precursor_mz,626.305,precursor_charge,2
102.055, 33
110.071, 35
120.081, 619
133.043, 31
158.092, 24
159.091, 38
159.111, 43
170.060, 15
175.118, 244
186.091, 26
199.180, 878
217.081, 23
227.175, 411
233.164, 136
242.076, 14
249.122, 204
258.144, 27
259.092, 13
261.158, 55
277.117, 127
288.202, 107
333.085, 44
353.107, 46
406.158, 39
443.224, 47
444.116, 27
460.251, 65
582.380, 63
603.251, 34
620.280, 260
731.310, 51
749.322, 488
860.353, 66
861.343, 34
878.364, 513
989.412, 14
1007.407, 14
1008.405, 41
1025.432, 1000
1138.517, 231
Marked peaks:
175.118 y1+ +R
288.202 y2+ +L
460.251 y3+ +D[Carbamidomethyl]
620.280 y4+ +C[Carbamidomethyl]
749.322 y5+ +E
878.364 y6+ +E
1025.432 y7+ +F
1138.517 y8+ +L
227.175 b2+ +IL
158.092 y1-NH3+
443.224 y3-NH3+
603.251 y4-NH3+
731.310 y5-H2O+
860.353 y6-H2O+
861.343 y6-NH3+
1008.405 y7-NH3+
199.180 a2+
233.164 internal-LF-CO
249.122 internal-FE-CO
259.092 internal-EE
261.158 internal-LF
277.117 internal-FE
333.085 internal-C[Carbamidomethyl]D[Carbamidomethyl]
406.158 internal-FEE
102.055 imm(E)
120.081 imm(F)
133.043 imm(C(cam))
Peptide: ILFEEC[Carbamidomethyl]D[Carbamidomethyl]LR 90%
Modified residues: carbamidomethylation on C6 and carbamidomethylation on D7; Calculated monoisotopic mass: 1250.5965 Da; Intensity explained: 94%; Bonds covered: 8 of 8; Protein's organism: Mus musculus

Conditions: The biological material was derived from Mus musculus. Peptides were produced with trypsin as the protease. Fragmentation: HCD; instrument: Q Exactive HF.